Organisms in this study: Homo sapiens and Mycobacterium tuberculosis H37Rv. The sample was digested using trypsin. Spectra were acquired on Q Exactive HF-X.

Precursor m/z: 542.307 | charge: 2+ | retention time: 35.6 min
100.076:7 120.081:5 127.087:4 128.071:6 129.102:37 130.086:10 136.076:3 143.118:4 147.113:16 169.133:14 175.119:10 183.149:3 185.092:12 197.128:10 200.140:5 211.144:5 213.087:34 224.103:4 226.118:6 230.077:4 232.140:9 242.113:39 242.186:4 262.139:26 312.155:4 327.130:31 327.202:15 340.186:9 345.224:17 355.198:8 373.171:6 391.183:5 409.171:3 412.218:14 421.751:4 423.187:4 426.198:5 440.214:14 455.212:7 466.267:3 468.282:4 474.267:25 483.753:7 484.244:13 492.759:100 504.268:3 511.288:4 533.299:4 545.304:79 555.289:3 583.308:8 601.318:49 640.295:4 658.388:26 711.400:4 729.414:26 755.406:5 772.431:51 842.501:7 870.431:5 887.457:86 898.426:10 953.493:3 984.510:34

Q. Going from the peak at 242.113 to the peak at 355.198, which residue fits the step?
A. A residue mass of 113.084, that of leucine or isoleucine (L/I), matches the observed gap of 113.085.

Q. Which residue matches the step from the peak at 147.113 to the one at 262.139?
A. The match is aspartate (D): gap 115.026, residue mass 115.027.

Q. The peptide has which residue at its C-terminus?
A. K, that is, lysine.

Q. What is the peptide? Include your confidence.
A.
  [+27.9949]-VNIKPLEDK | 90%

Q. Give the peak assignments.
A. 100.076 (a1) | 128.071 (b1) | 129.102 (y1-H2O) | 130.086 (y1-NH3) | 147.113 (y1) | 224.103 (b2-H2O) | 242.113 (b2) | 262.139 (y2) | 327.202 (a3) | 340.186 (PLE internal) | 355.198 (b3) | 373.171 (y3-H2O) | 391.183 (y3) | 421.751 (y7²⁺) | 455.212 (PLED internal) | 466.267 (b4-NH3) | 468.282 (KPLE internal) | 504.268 (y4) | 533.299 (prec-H2O²⁺) | 583.308 (y5-H2O) | 601.318 (y5) | 711.400 (y6-H2O) | 729.414 (y6) | 842.501 (y7)

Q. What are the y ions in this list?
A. y1, y2, y3, y4, y5, y6 and y7.

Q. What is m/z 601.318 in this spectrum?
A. The peak at m/z 601.318 is y5: the last 5 residues (PLEDK), charge 1+.